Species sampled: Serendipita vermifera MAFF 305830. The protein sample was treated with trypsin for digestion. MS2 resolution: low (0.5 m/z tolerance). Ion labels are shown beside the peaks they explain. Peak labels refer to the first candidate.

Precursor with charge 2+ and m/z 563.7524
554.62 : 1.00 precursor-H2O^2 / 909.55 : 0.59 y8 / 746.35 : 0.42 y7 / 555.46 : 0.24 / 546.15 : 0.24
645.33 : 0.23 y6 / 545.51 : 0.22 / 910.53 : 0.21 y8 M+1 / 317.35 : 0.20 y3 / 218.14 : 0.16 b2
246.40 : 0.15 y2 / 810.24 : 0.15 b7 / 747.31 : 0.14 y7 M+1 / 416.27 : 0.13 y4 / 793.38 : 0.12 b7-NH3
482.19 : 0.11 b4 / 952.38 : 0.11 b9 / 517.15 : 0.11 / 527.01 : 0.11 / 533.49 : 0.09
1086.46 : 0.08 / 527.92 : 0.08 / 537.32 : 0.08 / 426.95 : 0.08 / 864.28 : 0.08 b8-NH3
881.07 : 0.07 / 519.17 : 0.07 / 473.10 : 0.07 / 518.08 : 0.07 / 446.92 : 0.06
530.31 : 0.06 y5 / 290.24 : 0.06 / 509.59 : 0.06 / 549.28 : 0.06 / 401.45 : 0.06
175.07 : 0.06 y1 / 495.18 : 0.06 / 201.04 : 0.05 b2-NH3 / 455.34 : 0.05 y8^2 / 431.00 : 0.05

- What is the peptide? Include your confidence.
  GC[+57.0215]YTDNVAAR
Probability correct: 99%
Not ruled out: none in contention

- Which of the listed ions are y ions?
  y1, y2, y3, y4, y5, y6, y7 and y8.